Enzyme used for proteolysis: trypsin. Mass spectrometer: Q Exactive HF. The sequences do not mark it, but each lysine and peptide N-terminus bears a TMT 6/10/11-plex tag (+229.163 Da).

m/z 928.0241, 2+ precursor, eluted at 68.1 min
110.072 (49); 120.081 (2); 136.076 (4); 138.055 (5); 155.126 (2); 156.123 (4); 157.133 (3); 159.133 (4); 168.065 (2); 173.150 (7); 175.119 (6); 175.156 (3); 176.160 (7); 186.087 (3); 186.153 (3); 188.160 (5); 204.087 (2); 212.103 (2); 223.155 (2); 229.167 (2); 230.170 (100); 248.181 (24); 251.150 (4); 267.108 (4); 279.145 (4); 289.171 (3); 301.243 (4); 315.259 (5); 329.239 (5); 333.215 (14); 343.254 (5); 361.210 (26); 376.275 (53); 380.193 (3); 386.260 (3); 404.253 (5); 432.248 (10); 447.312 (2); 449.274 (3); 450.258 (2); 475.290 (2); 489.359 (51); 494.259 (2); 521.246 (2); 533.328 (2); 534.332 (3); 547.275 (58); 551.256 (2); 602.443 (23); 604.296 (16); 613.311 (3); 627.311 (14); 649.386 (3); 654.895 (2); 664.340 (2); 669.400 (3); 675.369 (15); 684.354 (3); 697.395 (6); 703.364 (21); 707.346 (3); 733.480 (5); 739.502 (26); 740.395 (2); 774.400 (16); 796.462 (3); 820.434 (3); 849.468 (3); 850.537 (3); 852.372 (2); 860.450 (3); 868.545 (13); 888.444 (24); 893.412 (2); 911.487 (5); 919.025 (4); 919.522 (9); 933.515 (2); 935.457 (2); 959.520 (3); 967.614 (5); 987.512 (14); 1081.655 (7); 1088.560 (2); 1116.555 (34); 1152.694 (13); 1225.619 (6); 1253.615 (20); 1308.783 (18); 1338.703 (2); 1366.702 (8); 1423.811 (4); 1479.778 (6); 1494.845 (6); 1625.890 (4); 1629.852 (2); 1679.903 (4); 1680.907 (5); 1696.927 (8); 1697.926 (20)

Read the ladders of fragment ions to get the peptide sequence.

With a charge of 2+, the precursor at m/z 928.0241 amounts to 1854.034 Da as a neutral molecule.

For the y series, read from the C-terminus and start from water plus a proton (19.018):
y1 376.275: +357.257 = K(+229.16)
y2 489.359: +113.084 = L/I
y3 602.443: +113.084 = L/I
y4 739.502: +137.059 = H
y5 868.545: +129.043 = E
y6 967.614: +99.069 = V
y7 1081.655: +114.041 = N
y8 1152.694: +71.039 = A
y(n) 1308.783: +156.089 = a gap that may be R, or G + V (this step gives no order)
y(n) 1423.811: +115.028 = D
y(n) 1494.845: +71.034 = A
The gap from the last y ion to the whole peptide (MH+) is 360.20, which corresponds to M with the terminal +229.16

We read the b series from the N-terminus, starting from a proton (1.007):
b1 361.210: +360.203 = M with the terminal +229.16
b2 432.248: +71.038 = A
b3 547.275: +115.027 = D
b4 604.296: +57.021 = G
b5 703.364: +99.068 = V
b6 774.400: +71.036 = A
b7 888.444: +114.044 = N
b8 987.512: +99.068 = V
b9 1116.555: +129.043 = E
b10 1253.615: +137.060 = H
b11 1366.702: +113.087 = L/I
b12 1479.778: +113.076 = L/I
Mass difference, last b ion to MH+ minus H2O: 357.25 = K(+229.16)

So the match is MADGVANVEHILK, and its mass works out to 1854.044 Da. The steps do not tell L from I, so the letters chosen there are not shown by the ladders.

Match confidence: 99%
Peak labels:
- 376.28: y1 +K
- 489.36: y2 +L
- 602.44: y3 +I
- 739.50: y4 +H
- 868.55: y5 +E
- 967.61: y6 +V
- 1081.66: y7 +N
- 1152.69: y8 +A
- 1308.78: y10 +GV
- 654.90: y10^2+
- 1423.81: y11 +D
- 1494.85: y12 +A
- 361.21: b1 +M
- 432.25: b2 +A
- 547.28: b3 +D
- 604.30: b4 +G
- 703.36: b5 +V
- 774.40: b6 +A
- 888.44: b7 +N
- 987.51: b8 +V
- 1116.56: b9 +E
- 1253.62: b10 +H
- 627.31: b10^2+
- 1366.70: b11 +I
- 1479.78: b12 +L
- 740.40: b12^2+
- 850.54: y5-18
- 333.22: a1
- 404.25: a2
- 675.37: a5
- 860.45: a7
- 959.52: a8
- 1088.56: a9
- 1225.62: a10
- 1338.70: a11
- 919.03: prec-18^2+
- 919.52: prec-17^2+
- 186.09: int AN
- 223.16: int HI-28
- 251.15: int HI
- 267.11: int EH
- 380.19: int EHI
- 110.07: immonium H
- 230.17: intact tag